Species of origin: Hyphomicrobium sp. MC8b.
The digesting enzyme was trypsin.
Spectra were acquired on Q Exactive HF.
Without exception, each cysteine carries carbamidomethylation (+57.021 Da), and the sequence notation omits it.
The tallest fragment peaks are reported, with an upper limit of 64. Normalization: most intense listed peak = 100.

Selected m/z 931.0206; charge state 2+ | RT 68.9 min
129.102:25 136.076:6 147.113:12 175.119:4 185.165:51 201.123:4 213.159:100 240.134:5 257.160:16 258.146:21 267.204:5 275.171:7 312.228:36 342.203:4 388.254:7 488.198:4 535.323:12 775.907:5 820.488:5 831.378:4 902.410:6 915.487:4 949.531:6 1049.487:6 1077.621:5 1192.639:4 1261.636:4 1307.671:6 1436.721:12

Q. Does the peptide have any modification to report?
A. Negative.

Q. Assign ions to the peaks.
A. 129.102: y1-H2O+; 147.113: y1+; 185.165: a2+; 213.159: b2+; 257.160: y2-H2O+; 258.146: y2-NH3+; 275.171: y2+; 312.228: b3+; 342.203: int. VIE; 388.254: y3+; 488.198: int. EDDK; 535.323: y4+; 820.488: y7+; 949.531: y8+; 1077.621: y9+; 1192.639: y10+; 1307.671: y11+; 1436.721: y12+

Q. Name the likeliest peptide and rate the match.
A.
1. VLVIEDDKETALFLQK (high)

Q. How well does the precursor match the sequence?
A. theoretical_mz=931.0195; error=+1.2 ppm.

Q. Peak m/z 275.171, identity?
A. You are looking at y2+ at m/z 275.171, which corresponds to the last 2 residues (QK), charge 1+.